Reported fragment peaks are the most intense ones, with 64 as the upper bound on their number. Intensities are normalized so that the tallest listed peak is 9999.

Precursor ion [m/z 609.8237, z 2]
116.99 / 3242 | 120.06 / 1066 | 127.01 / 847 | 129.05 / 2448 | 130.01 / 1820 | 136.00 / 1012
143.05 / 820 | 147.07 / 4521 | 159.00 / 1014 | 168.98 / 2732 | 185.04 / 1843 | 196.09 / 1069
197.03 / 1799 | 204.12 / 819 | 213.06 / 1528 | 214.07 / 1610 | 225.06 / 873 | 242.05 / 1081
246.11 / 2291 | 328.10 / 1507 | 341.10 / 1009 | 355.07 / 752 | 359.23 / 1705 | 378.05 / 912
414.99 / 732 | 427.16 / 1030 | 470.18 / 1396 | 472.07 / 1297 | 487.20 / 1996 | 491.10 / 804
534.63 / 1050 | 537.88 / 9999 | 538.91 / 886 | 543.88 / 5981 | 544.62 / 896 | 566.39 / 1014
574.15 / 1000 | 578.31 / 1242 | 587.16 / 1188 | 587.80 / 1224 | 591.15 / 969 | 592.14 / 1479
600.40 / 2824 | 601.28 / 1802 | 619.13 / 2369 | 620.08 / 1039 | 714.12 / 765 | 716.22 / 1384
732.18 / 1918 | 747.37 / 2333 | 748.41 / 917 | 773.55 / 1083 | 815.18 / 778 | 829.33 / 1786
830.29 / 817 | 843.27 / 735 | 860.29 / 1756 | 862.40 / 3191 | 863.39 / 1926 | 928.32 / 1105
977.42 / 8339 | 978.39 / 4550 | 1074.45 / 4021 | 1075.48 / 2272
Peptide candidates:
1. [Carbamidomethyl]-SPDDFLQLVK 85%
Chemical formula: C55H87N13O18
Monoisotopic mass: 1217.6292 Da
Share of listed intensity explained: 61%
Bond coverage: 9 of 9
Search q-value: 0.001
Source protein: Glutamate dehydrogenase (A0A913XDK2)
Protein's organism: Exaiptasia diaphana
Measured neutral mass: 1217.633 Da
Labelled peaks: 116.99 a1, 120.06 Imm-F, 129.05 y1-H2O, 147.07 y1, 214.07 a2, 242.05 b2, 246.11 y2, 341.10 y3-H2O, 359.23 y3, 470.18 y4-NH3, 472.07 b4, 487.20 y4, 537.88 y9++, 591.15 a5, 600.40 y5, 619.13 b5, 620.08 b5 13C, 714.12 b6-H2O, 732.18 b6, 747.37 y6, 748.41 y6 13C, 843.27 b7-NH3, 860.29 b7, 862.40 y7, 863.39 y7 13C, 977.42 y8, 978.39 y8 13C, 1074.45 y9, 1075.48 y9 13C

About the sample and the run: The sample is from Exaiptasia diaphana. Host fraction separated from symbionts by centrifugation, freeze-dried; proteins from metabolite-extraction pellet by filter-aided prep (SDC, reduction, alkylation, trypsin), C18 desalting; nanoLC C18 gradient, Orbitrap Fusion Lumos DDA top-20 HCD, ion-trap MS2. Sample conditions: material: host tissue fraction (symbionts removed). Digested with trypsin. Tandem mass spectra were obtained on Orbitrap Fusion Lumos by means of HCD fragmentation. Fragment masses are of low resolution, good to about 0.5 m/z.